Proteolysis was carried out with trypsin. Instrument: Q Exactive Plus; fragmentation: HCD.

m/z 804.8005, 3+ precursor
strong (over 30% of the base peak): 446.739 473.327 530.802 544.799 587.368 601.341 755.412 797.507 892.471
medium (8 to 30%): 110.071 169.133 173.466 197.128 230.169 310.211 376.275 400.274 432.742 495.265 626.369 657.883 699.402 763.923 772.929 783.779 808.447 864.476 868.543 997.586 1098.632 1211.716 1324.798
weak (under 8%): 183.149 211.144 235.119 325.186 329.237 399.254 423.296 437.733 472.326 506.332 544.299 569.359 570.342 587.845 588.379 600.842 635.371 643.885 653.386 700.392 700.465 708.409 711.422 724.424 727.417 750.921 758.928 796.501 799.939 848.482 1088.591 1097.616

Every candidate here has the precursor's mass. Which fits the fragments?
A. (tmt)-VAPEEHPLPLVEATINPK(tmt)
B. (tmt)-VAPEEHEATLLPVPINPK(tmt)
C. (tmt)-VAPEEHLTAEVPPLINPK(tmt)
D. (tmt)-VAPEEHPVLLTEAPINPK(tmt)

D, peptide (tmt)-VAPEEHPVLLTEAPINPK(tmt). Matches (b and y ions) = 11 for A, 14 for B, 10 for C and 24 for D.

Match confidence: 99%
Fragment assignments: 376.275 y1, 473.327 y2, 587.368 y3, 797.507 y5, 399.254 y5²⁺, 868.543 y6, 997.586 y7, 1098.632 y8, 1211.716 y9, 1324.798 y10, 329.237 b1, 400.274 b2, 626.369 b4, 755.412 b5, 892.471 b6, 446.739 b6²⁺, 495.265 b7²⁺, 1088.591 b8, 544.799 b8²⁺, 601.341 b9²⁺, 657.883 b10²⁺, 708.409 b11²⁺, 772.929 b12²⁺, 808.447 b13²⁺, 569.359 y3-H2O, 570.342 y3-NH3, 437.733 b6-H2O²⁺, 699.402 b11-H2O²⁺, 763.923 b12-H2O²⁺, 727.417 a5, 864.476 a6, 169.133 int. PV-CO, 183.149 int. PI-CO, 197.128 int. PV, 211.144 int. PI, 235.119 int. HP, 310.211 int. PVL, 325.186 int. PIN, 423.296 int. PVLL, 653.386 int. PVLLTE, 110.071 immonium H, 230.169 tag ion